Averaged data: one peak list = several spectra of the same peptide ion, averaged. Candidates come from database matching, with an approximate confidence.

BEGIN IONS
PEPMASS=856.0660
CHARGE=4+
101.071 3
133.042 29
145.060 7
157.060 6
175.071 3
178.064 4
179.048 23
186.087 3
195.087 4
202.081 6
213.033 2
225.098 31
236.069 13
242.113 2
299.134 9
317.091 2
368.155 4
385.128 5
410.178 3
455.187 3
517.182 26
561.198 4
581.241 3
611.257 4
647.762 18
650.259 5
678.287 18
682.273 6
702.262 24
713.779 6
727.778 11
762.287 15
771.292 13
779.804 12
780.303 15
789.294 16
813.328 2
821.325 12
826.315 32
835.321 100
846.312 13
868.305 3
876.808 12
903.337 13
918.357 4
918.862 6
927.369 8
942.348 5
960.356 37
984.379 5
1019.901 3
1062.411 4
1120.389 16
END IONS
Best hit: SHC(+57.02)HRPQSSGC(+57.02)C(+57.02)SQPSGGSSC(+57.02)C(+57.02)GGGSGQHSGGC(+57.02)
Probability: 0.99
Runners-up: none
PTMs: carbamidomethylation on C3, carbamidomethylation on C11, carbamidomethylation on C12, carbamidomethylation on C21, carbamidomethylation on C22 and carbamidomethylation on C33
Monoisotopic mass: 3420.2350 Da
Peak annotations: [(101.071, "immonium Q"), (133.042, "immonium C(cam)"), (145.060, "int(SG)"), (157.060, "int(SS-H2O)"), (175.071, "int(SS)"), (179.048, "y_1"), (186.087, "int(GQ)"), (202.081, "int(SGG)"), (225.098, "b_2"), (236.069, "y_2"), (242.113, "int(PSG)"), (299.134, "int(PSGG)"), (385.128, "b_3"), (410.178, "int(SGQH)"), (517.182, "y_5"), (647.762, "b_11 2+"), (678.287, "b_5"), (702.262, "y_7"), (727.778, "b_12 2+"), (762.287, "b_13-H2O 2+"), (771.292, "b_13 2+"), (789.294, "y_8"), (826.315, "b_14-H2O 2+"), (835.321, "b_14 2+"), (846.312, "y_9"), (876.808, "y_19 2+"), (903.337, "y_10"), (918.357, "b_16-H2O 2+"), (918.862, "b_16-H2O 2+ isotope"), (927.369, "b_16 2+"), (942.348, "y_11-H2O"), (960.356, "y_11"), (984.379, "b_18 2+"), (1062.411, "b_20-H2O 2+"), (1120.389, "y_12")]

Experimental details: Sample origin: Homo sapiens. The method of fragmentation was HCD.